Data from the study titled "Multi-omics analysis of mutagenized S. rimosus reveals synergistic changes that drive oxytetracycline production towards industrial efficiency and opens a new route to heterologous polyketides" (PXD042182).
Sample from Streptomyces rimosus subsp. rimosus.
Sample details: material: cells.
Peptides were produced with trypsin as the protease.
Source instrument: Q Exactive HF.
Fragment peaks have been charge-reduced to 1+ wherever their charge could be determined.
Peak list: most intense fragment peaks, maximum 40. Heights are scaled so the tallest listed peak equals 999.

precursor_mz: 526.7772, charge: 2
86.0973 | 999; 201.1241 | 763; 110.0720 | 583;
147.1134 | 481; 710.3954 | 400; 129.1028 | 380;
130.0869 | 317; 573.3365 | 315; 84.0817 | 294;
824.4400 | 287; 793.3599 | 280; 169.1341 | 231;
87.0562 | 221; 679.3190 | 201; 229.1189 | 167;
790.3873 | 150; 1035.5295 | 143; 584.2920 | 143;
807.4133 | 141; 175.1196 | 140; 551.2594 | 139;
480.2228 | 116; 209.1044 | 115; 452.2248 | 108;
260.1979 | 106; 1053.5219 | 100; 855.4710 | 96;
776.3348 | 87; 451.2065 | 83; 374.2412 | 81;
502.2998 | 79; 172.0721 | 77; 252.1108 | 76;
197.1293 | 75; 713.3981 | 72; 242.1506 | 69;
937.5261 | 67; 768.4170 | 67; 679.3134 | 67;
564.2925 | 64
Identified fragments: 84.08 (Imm-K-17); 86.10 (Imm-L/I); 87.06 (Imm-N); 110.07 (Imm-H); 129.10 (y1-18); 130.09 (y1-17); 147.11 (y1); 201.12 (a2); 209.10 (internal HA); 229.12 (b2); 252.11 (internal NH); 260.20 (y2); 374.24 (y3); 451.21 (internal NHAQ); 452.22 (a4); 480.22 (b4); 502.30 (y4); 551.26 (b5); 573.34 (y5); 679.31 (b6); 710.40 (y6); 776.33 (b7-17); 793.36 (b7); 807.41 (y7-17); 824.44 (y7); 937.53 (y8)
Hits:
1) DLNHAQNIK: firm
Mods: none | Theoretical neutral mass: 1051.5411 Da | Precursor error: -1.1 ppm | Intensity explained: 81% | Bonds covered: 8 of 8 | Measured neutral mass: 1051.540 Da | Specificity: one end was not made by the enzyme | Order taken from the database: none